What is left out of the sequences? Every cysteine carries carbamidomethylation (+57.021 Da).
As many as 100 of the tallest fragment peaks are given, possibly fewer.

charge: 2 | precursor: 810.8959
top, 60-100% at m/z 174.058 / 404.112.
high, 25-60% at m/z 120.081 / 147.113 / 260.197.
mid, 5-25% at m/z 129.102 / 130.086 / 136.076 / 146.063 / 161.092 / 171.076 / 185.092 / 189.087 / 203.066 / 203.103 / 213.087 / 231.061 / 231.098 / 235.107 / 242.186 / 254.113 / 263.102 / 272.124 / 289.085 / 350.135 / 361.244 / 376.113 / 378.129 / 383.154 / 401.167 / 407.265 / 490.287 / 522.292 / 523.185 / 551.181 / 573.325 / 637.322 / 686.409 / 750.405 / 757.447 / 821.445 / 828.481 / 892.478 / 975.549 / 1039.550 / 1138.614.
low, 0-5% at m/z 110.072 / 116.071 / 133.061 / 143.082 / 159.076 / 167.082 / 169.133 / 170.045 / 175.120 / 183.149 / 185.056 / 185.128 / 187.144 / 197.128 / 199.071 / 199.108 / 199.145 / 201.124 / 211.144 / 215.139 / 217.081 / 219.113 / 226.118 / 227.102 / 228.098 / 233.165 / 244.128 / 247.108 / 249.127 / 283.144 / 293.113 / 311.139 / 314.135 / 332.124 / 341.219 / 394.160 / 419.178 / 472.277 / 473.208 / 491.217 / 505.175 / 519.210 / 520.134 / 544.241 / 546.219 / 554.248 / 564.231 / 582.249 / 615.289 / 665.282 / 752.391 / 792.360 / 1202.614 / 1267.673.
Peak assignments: 147.113: y1, 260.197: y2, 361.244: y3, 490.287: y4, 637.322: y5, 750.405: y6, 821.445: y7, 892.478: y8, 1039.550: y9, 1202.614: y10, 189.087: b2, 419.178: b4, 129.102: y1-H2O, 130.086: y1-NH3, 242.186: y2-H2O, 472.277: y4-H2O, 573.325: y5-CH4SO, 686.409: y6-CH4SO, 757.447: y7-CH4SO, 828.481: y8-CH4SO, 975.549: y9-CH4SO, 1138.614: y10-CH4SO, 171.076: b2-H2O, 272.124: b3-H2O, 401.167: b4-H2O, 564.231: b5-H2O, 161.092: a2, 394.160: int. TEY, 491.217: int. LM[+15.9949]ET, 120.081: immonium F, 136.076: immonium Y
Possible sequences:
* STTEYFAALM[+15.9949]ETLK (99%)
Modified residues: oxidation on M10; Elemental formula: C72H113N15O25S; Calculated mass: 1619.7753 Da; Error: +1.2 ppm; Intensity explained: 42%; Backbone bonds with an ion: 11 of 13; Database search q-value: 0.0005; Organism: Spodoptera frugiperda

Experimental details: Organisms in this study: Spodoptera frugiperda and Trichoplusia ni. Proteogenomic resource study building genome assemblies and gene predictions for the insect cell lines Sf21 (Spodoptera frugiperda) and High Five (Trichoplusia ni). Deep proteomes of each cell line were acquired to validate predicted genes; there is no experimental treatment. Digestion enzyme: trypsin. Where isotope peaks gave a fragment's charge, it was converted to its singly charged m/z.